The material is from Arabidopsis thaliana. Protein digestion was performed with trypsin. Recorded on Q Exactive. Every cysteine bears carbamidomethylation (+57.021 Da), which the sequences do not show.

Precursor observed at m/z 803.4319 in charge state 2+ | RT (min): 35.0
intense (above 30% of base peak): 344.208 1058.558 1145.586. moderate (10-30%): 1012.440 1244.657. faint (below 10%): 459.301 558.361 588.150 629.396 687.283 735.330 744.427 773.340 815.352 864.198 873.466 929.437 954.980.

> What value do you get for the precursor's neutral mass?
1604.849 Da, calculated as (m/z − 1.00728) × 2.

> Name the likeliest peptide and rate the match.
FTLVSGQEDAVQLAK (0.99)

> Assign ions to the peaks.
459.301 → y4
558.361 → y5 +V
629.396 → y6 +A
744.427 → y7 +D
873.466 → y8 +E
1058.558 → y10 +GQ
1145.586 → y11 +S
1244.657 → y12 +V